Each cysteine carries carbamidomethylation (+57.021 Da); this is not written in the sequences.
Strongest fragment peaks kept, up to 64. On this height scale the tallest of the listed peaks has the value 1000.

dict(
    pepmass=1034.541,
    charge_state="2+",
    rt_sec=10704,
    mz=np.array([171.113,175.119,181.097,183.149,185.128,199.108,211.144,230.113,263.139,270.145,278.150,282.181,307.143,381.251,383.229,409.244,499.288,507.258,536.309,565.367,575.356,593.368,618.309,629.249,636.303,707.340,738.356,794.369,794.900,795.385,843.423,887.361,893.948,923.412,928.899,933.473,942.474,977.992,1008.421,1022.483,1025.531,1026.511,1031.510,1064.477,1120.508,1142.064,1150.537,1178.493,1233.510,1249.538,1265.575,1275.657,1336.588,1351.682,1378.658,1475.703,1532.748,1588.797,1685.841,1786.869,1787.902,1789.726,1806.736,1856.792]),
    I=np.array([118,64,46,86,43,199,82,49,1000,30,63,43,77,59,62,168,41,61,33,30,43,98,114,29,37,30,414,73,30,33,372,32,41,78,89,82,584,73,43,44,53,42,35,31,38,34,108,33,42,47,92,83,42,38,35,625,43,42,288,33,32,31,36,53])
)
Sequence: LAPTPLPLDQVESAESLCK (probable)
Elemental formula: C90H150N22O31S | Explained intensity: 65% | Bonds covered: 16 of 18 | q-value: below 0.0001
Peak labels: 171.113 = int(PT-CO), 181.097 = int(PT-H2O), 183.149 = int(PL-CO), 185.128 = b2, 199.108 = int(PT), 211.144 = int(PL), 270.145 = int(APT), 282.181 = b3, 307.143 = y2, 383.229 = b4, 409.244 = int(PTPL), 507.258 = y4, 536.309 = int(PLPLD), 565.367 = a6, 575.356 = b6-H2O, 593.368 = b6, 636.303 = y5, 707.340 = y6, 738.356 = y13++, 794.369 = y7, 794.900 = y14++, 843.423 = y15++, 893.948 = y16++, 923.412 = y8, 933.473 = y17-H2O++, 942.474 = y17++, 977.992 = y18++, 1022.483 = y9, 1025.531 = precursor-H2O++, 1150.537 = y10, 1265.575 = y11, 1378.658 = y12, 1475.703 = y13, 1588.797 = y14, 1685.841 = y15

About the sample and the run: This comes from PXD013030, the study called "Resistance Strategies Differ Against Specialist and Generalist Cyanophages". Recorded for this sample: organism: Synechococcus; treatment: uninfected. Cleavage enzyme: trypsin. Which instrument and fragmentation? Q Exactive and HCD.